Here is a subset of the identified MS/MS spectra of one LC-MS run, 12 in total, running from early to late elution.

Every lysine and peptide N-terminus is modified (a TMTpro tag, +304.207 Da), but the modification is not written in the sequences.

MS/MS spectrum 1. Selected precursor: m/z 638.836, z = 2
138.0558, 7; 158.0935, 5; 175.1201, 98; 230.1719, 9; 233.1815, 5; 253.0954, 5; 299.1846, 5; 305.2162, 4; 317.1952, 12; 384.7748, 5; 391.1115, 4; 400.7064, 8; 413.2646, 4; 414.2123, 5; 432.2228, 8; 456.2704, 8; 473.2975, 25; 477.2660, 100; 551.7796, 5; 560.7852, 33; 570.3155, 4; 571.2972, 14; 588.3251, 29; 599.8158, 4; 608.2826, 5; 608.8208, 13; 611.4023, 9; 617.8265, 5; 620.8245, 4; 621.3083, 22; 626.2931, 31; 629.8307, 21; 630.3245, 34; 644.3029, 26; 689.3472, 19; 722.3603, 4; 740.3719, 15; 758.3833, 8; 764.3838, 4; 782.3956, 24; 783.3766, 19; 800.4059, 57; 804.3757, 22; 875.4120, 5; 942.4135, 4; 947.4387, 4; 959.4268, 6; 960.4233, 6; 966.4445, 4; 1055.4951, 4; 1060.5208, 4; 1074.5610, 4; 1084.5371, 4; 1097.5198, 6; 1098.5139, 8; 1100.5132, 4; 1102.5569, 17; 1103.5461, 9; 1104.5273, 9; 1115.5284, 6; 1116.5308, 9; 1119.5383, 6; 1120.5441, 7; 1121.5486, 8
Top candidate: GDPDDAARR - high
Molecular formula: C45[13C]7H86N16[15N]2O19 | Taxon: Mus musculus | Precursor neutral mass: 1275.657 Da
Peak assignments:
- 158.09: y1-NH3
- 175.12: y1
- 299.18: int AAR
- 305.22: whole tag
- 400.71: y7++
- 414.21: int DAAR
- 456.27: y4-NH3
- 473.30: y4
- 477.27: b2
- 551.78: b8++
- 570.32: y5-H2O
- 571.30: y5-NH3
- 588.33: y5
- 626.29: int PDDAAR
- 629.83: prec-H2O++
- 630.32: prec-NH3++
- 689.35: b4
- 782.40: y7-H2O
- 783.38: y7-NH3
- 800.41: y7
- 804.38: b5
- 875.41: b6
- 1074.56: a8
- 1084.54: b8-H2O
- 1102.56: b8

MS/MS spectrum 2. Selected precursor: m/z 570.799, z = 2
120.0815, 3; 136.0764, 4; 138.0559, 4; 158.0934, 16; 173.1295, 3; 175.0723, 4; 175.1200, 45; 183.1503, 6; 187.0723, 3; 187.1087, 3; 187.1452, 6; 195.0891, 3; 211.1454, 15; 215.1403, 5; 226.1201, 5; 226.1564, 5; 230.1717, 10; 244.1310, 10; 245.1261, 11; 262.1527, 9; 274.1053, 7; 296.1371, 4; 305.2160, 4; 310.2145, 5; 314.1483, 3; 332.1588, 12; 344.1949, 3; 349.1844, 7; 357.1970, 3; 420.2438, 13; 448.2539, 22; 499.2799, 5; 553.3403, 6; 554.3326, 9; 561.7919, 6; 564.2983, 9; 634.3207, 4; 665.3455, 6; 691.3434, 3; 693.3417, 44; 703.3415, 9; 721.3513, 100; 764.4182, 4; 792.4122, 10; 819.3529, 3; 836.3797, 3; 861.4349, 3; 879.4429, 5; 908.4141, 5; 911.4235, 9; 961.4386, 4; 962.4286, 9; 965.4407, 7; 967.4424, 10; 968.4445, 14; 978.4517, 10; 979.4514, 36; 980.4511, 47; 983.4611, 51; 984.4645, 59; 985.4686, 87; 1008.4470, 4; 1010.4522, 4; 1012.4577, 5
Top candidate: DSGEVSSR - very high
Molecular formula: C39[13C]7H78N12[15N]2O19 | Taxon: Mus musculus | Precursor neutral mass: 1139.583 Da
Peak assignments:
- 158.09: y1-NH3
- 175.12: y1
- 245.13: y2-NH3
- 262.15: y2
- 274.11: int SGE
- 305.22: whole tag
- 332.16: y3-NH3
- 349.18: y3
- 420.24: b1
- 448.25: y4
- 561.79: prec-H2O++
- 564.30: b3
- 634.32: y6
- 665.35: a4
- 693.34: b4
- 703.34: y7-H2O
- 721.35: y7
- 764.42: a5
- 792.41: b5
- 861.43: b6-H2O
- 879.44: b6

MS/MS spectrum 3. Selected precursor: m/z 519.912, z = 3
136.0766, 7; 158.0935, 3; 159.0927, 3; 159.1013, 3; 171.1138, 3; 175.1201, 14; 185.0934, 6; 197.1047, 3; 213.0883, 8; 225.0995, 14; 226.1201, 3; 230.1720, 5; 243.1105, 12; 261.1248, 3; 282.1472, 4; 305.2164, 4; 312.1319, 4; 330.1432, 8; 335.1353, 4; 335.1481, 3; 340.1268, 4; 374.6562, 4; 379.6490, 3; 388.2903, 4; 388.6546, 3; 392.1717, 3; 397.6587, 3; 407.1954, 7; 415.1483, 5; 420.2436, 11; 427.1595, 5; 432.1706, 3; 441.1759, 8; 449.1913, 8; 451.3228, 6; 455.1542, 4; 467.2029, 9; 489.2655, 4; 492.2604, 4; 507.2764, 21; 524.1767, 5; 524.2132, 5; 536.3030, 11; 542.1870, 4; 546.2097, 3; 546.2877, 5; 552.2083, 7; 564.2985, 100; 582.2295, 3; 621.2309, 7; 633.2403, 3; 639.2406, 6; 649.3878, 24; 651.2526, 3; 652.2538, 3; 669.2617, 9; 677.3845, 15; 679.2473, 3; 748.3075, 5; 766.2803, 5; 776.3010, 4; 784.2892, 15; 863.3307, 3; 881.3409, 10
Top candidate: DSGIPDSDHSHS - very high
Molecular formula: C57[13C]7H97N17[15N]2O26 | Taxon: Mus musculus | Precursor neutral mass: 1556.714 Da
Peak assignments:
- 171.11: int GI
- 185.09: int PD-CO
- 213.09: int PD
- 225.10: y2-H2O
- 243.11: y2
- 305.22: whole tag
- 312.13: y3-H2O
- 330.14: y3
- 335.14: y6++
- 340.13: int SDH
- 415.15: int PDSD
- 420.24: b1
- 427.16: int SDHS
- 432.17: y8-H2O++
- 441.18: y8++
- 449.19: y4-H2O
- 455.15: int DSDH
- 467.20: y4
- 489.27: b2-H2O
- 507.28: b2
- 536.30: a3
- 546.29: b3-H2O
- 552.21: int PDSDH
- 564.30: b3
- 582.23: y5
- 639.24: int PDSDHS
- 649.39: a4
- 651.25: y6-H2O
- 669.26: y6
- 677.38: b4
- 766.28: y7-H2O
- 784.29: y7
- 863.33: y8-H2O
- 881.34: y8

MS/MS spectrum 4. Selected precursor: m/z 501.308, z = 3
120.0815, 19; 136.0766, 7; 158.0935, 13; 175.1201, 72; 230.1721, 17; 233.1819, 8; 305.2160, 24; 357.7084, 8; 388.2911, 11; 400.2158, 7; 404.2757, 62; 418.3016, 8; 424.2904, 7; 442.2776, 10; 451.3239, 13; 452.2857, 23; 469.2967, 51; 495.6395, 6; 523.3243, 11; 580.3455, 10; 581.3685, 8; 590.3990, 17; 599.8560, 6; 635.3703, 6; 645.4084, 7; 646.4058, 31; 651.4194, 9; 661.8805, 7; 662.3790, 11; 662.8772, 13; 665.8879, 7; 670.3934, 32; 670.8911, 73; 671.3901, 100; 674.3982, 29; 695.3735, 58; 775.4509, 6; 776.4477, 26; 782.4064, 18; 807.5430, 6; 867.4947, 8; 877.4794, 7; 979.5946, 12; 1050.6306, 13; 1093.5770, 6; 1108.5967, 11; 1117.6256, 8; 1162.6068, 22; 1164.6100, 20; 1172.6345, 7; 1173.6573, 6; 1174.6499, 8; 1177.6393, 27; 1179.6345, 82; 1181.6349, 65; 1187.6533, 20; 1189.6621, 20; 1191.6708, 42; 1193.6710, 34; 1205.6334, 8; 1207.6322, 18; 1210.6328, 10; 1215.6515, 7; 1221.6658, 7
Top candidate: FAGDSLKR - very high
Molecular formula: C55[13C]14H114N14[15N]4O18 | Taxon: Mus musculus | Precursor neutral mass: 1500.902 Da
Peak assignments:
- 120.08: F immonium
- 158.09: y1-NH3
- 175.12: y1
- 305.22: whole tag
- 404.28: y4++
- 424.29: a1
- 452.29: b1
- 523.32: b2
- 580.35: b3
- 590.40: y2-NH3
- 695.37: b4
- 782.41: b5
- 807.54: y4
- 877.48: b6-H2O
- 979.59: y6
- 1050.63: y7

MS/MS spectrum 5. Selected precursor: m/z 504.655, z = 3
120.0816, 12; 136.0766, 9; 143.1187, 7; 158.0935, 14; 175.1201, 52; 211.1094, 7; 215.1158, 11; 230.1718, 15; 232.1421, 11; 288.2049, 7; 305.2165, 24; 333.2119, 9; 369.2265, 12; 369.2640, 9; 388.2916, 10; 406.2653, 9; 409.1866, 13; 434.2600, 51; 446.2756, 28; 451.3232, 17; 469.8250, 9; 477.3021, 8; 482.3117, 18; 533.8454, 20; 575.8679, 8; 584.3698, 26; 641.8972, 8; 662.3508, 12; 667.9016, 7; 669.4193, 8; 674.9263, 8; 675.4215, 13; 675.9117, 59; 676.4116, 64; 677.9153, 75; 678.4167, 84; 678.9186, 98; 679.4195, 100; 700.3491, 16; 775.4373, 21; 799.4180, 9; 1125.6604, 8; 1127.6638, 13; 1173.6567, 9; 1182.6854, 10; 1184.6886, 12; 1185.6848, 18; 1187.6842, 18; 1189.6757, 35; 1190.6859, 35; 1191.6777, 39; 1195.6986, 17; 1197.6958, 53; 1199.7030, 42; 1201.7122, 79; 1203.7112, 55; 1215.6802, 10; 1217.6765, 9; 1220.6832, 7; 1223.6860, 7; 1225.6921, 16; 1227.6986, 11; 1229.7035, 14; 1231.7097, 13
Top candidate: KLSETLGR - high
Molecular formula: C54[13C]14H120N14[15N]4O19 | Taxon: Mus musculus | Precursor neutral mass: 1510.943 Da
Peak assignments:
- 158.09: y1-NH3
- 175.12: y1
- 215.12: y2-NH3
- 232.14: y2
- 305.22: whole tag
- 369.26: b1++
- 446.28: y4
- 533.85: b4++
- 584.37: b5++
- 662.35: y6
- 669.42: b7++
- 775.44: y7

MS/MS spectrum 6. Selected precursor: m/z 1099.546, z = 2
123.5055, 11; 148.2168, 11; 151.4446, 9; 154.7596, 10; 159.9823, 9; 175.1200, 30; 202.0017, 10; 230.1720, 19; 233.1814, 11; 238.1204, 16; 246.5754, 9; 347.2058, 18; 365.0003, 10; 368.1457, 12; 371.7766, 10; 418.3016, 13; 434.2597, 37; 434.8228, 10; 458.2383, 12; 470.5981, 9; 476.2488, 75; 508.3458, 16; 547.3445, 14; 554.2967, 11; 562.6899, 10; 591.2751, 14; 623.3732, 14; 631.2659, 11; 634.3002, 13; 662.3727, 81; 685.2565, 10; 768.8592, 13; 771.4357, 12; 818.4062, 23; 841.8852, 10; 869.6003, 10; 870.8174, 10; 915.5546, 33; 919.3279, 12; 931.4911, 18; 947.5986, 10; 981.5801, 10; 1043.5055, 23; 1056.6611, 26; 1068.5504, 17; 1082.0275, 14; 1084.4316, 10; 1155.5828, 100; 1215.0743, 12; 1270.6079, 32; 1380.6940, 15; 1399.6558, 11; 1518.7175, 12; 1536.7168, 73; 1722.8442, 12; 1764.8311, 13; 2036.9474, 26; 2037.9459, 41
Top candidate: ELDHEDSHLNLDETAR - very high
Molecular formula: C85[13C]7H145N25[15N]2O35 | Taxon: Mus musculus | Precursor neutral mass: 2197.077 Da
Peak assignments:
- 175.12: y1
- 347.21: y3
- 434.26: b1
- 458.24: y4-H2O
- 476.25: y4
- 547.34: b2
- 591.28: y5
- 634.30: b8++
- 662.37: b3
- 768.86: y13++
- 818.41: y7
- 931.49: y8
- 1043.51: b6
- 1068.55: y9
- 1155.58: y10
- 1270.61: y11
- 1399.66: y12
- 1536.72: y13
- 1722.84: b12
- 1764.83: y15

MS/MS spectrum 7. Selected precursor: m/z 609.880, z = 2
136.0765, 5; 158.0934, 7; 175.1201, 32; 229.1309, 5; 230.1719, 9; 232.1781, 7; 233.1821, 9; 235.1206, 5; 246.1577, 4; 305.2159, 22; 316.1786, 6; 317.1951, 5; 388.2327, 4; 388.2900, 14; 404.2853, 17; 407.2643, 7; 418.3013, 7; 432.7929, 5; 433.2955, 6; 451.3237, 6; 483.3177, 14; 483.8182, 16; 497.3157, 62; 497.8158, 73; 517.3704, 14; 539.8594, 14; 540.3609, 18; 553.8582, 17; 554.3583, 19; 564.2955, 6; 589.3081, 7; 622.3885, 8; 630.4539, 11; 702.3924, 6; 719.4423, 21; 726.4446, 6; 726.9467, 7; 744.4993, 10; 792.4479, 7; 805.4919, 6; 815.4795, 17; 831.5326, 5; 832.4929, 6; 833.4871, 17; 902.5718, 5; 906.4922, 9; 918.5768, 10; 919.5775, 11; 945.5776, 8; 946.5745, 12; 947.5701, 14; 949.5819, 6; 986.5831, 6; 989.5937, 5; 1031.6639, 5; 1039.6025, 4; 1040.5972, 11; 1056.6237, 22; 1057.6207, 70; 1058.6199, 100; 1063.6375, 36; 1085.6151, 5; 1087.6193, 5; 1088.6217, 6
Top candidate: VLLNSAAAR - very high
Molecular formula: C47[13C]7H96N14[15N]2O15 | Taxon: Mus musculus | Precursor neutral mass: 1217.745 Da
Peak assignments:
- 158.09: y1-NH3
- 175.12: y1
- 229.13: y2-NH3
- 246.16: y2
- 305.22: whole tag
- 317.20: y3
- 388.23: y4
- 404.29: b1
- 517.37: b2
- 589.31: y6
- 630.45: b3
- 702.39: y7
- 744.50: b4
- 815.48: y8
- 831.53: b5
- 902.57: b6

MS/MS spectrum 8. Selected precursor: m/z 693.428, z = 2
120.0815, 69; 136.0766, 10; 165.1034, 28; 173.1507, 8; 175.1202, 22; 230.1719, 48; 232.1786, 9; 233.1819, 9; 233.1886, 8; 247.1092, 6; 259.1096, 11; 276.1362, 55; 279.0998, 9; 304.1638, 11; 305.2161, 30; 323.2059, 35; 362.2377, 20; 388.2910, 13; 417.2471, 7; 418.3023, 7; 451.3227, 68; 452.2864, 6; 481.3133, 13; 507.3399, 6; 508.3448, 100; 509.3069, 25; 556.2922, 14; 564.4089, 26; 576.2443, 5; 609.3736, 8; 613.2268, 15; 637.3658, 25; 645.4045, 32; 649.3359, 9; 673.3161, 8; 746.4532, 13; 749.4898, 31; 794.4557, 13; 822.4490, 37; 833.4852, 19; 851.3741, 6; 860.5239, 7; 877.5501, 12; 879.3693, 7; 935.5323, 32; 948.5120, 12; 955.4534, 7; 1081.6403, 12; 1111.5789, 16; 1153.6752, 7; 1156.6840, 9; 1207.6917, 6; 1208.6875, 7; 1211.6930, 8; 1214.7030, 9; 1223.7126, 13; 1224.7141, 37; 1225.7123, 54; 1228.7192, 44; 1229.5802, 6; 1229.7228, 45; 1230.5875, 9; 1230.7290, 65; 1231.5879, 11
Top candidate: GFQGQLK - high
Molecular formula: C51[13C]14H106N12[15N]4O16 | Taxon: Mus musculus | Precursor neutral mass: 1384.841 Da
Peak assignments:
- 120.08: F immonium
- 305.22: whole tag
- 362.24: b1
- 451.32: y1
- 481.31: a2
- 509.31: b2
- 564.41: y2
- 609.37: a3
- 637.37: b3
- 749.49: y4
- 794.46: a5
- 822.45: b5
- 860.52: y5-NH3
- 877.55: y5
- 935.53: b6

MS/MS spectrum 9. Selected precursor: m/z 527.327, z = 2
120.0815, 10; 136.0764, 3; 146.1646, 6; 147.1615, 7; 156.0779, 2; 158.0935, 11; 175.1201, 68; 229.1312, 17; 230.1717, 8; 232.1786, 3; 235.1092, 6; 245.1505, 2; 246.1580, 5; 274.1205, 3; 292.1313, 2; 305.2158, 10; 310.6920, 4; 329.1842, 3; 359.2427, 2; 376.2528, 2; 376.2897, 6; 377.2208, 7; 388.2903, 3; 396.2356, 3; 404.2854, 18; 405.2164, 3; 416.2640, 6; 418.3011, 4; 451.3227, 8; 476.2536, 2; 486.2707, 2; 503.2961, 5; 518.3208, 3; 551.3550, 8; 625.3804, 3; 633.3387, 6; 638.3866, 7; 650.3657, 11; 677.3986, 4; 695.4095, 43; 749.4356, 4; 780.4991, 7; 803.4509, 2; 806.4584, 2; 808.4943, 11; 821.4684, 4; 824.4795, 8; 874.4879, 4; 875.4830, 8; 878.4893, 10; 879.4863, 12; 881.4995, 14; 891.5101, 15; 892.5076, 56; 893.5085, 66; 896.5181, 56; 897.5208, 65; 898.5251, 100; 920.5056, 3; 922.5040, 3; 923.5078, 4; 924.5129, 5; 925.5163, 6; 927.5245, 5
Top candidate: VFSGIAR - very high
Molecular formula: C42[13C]7H81N11[15N]2O12 | Taxon: Mus musculus | Precursor neutral mass: 1052.639 Da
Peak assignments:
- 120.08: F immonium
- 158.09: y1-NH3
- 175.12: y1
- 229.13: y2-NH3
- 246.16: y2
- 274.12: int FSG-H2O
- 292.13: int FSG
- 305.22: whole tag
- 329.18: int SGIA
- 359.24: y3
- 376.29: a1
- 404.29: b1
- 405.22: int FSGI
- 416.26: y4
- 486.27: y5-NH3
- 503.30: y5
- 518.32: prec-H2O++
- 551.36: b2
- 633.34: y6-NH3
- 638.39: b3
- 650.37: y6
- 677.40: b4-H2O
- 695.41: b4
- 780.50: a5
- 808.49: b5

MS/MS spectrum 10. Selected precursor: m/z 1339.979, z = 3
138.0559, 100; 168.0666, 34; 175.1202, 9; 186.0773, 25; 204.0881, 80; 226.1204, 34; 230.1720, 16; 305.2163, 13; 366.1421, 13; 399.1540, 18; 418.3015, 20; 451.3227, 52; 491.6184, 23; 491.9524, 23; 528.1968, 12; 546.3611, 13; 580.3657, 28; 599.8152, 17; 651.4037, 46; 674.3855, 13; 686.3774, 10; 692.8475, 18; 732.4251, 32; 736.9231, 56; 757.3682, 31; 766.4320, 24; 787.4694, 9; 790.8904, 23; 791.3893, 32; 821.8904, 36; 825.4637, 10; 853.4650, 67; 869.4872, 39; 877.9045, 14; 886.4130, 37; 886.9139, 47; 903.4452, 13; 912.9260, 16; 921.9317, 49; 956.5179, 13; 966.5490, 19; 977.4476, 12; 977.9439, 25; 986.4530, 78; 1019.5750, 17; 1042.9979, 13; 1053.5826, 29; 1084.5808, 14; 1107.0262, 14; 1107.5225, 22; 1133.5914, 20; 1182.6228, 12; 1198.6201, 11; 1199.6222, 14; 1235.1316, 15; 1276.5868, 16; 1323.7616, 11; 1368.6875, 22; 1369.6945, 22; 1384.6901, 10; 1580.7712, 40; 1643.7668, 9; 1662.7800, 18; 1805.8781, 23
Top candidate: LQGEHSQNGEEEEAEIQPQPDGEESISDAEK - very high
Molecular formula: C154[13C]14H263N41[15N]4O68 | Taxon: Mus musculus | Precursor neutral mass: 4016.915 Da
Peak assignments:
- 226.12: int QP
- 305.22: whole tag
- 399.15: int PDGE
- 418.30: b1
- 451.32: y1
- 528.20: int PDGEE
- 546.36: b2
- 580.37: y2
- 599.82: b8++
- 651.40: y3
- 692.85: b10++
- 732.43: b4
- 757.37: b11++
- 766.43: y4
- 790.89: y12++
- 791.39: y12++ M+1
- 821.89: b12++
- 853.47: y5
- 869.49: b5
- 877.90: b13-NH3++
- 886.41: b13++
- 886.91: b13++ M+1
- 903.45: y14++
- 912.93: b14-H2O++
- 921.93: b14++
- 956.52: b6
- 966.55: y6
- 977.45: b15-H2O++
- 977.94: b15-NH3++
- 986.45: b15++
- 1043.00: b16++
- 1053.58: y7
- 1084.58: b7
- 1107.03: b17++
- 1107.52: b17++ M+1
- 1182.62: y8
- 1198.62: b8
- 1199.62: b8 M+1
- 1368.69: y10
- 1369.69: y10 M+1
- 1384.69: b10
- 1580.77: y12
- 1643.77: y27++
- 1805.88: y14

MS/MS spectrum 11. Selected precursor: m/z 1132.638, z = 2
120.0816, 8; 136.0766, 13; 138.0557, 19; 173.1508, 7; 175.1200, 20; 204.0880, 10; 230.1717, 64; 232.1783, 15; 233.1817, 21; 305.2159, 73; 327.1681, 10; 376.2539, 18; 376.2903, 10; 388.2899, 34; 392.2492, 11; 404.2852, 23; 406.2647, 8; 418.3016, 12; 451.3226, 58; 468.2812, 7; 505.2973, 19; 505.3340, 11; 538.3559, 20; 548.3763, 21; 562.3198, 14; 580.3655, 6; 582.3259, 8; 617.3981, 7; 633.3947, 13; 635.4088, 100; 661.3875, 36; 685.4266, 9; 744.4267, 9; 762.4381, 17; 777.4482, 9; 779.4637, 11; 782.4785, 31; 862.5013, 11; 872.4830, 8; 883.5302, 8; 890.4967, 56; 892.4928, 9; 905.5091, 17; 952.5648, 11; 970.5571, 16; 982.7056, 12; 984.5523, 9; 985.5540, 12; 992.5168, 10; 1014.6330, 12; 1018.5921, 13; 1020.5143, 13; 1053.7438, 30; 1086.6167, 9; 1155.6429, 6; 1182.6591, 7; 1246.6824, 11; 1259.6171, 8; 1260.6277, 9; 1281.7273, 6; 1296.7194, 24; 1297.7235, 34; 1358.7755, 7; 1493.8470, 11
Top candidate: VTSGQQIYVNNAFSK - very high
Molecular formula: C89[13C]14H164N22[15N]4O30 | Taxon: Mus musculus | Precursor neutral mass: 2263.261 Da
Peak assignments:
- 120.08: F immonium
- 136.08: Y immonium
- 305.22: whole tag
- 376.29: a1
- 404.29: b1
- 451.32: y1
- 505.33: b2
- 538.36: y2
- 685.43: y3
- 777.45: b5
- 905.51: b6
- 984.55: y6
- 1018.59: b7
- 1246.68: y8

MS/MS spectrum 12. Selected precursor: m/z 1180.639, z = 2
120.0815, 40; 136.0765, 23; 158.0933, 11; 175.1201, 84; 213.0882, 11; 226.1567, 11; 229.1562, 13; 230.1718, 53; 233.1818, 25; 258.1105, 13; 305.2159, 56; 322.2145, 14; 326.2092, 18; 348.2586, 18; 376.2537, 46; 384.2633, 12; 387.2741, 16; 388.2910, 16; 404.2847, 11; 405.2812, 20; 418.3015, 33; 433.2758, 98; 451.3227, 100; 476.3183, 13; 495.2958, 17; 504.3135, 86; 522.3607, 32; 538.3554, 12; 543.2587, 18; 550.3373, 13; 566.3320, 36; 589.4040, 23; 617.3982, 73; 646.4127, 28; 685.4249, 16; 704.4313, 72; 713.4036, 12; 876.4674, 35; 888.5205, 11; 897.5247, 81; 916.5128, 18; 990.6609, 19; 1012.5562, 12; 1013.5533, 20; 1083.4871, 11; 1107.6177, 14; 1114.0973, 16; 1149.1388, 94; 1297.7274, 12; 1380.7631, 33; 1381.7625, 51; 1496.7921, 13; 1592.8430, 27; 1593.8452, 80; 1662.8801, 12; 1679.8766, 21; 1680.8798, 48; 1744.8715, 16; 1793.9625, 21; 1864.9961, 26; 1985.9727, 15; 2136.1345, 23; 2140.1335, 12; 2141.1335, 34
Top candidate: QALSPDM[Oxidation]LATDLAYYLVR - very high
Molecular formula: C100[13C]7H171N23[15N]2O32S | Taxon: Mus musculus | Precursor neutral mass: 2359.263 Da
Peak assignments:
- 136.08: Y immonium
- 158.09: y1-NH3
- 175.12: y1
- 305.22: whole tag
- 387.27: y3
- 405.28: a1
- 433.28: b1
- 476.32: a2
- 504.31: b2
- 550.34: y4
- 589.40: a3
- 617.40: b3
- 704.43: b4
- 713.40: y5
- 888.52: a6
- 897.52: y7
- 916.51: b6
- 1012.56: y8
- 1297.73: y11
- 1380.76: y12-CH4SO
- 1381.76: y12-CH4SO M+1
- 1592.84: y14-CH4SO
- 1679.88: y15-CH4SO

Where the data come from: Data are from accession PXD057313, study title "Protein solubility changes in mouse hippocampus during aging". In terms of species, the sample is from Mus musculus. Experimental condition: run type: fraction series; material: hippocampus; fraction: 13. The digest was prepared with trypsin. Instrument = Orbitrap Exploris 480; fragmentation = HCD.